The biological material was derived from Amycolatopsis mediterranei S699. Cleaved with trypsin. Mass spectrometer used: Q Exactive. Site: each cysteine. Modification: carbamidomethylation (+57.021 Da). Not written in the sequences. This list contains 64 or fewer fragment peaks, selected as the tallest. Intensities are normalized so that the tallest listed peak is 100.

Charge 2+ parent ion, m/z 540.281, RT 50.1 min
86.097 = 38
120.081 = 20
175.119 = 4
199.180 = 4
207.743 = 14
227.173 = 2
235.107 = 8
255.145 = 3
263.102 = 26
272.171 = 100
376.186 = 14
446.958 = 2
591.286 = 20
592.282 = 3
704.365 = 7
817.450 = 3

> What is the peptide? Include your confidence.
FDLIGFDPR
Probability: 98%

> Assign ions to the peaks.
272.171: y2 | 86.097: imm L/I | 263.102: b2 | 120.081: imm F | 591.286: y5 | 376.186: b3 | 235.107: a2 | 704.365: y6 | 199.180: int(LI-CO) | 175.119: y1 | 817.450: y7 | 255.145: y2-NH3 | 227.173: int(LI)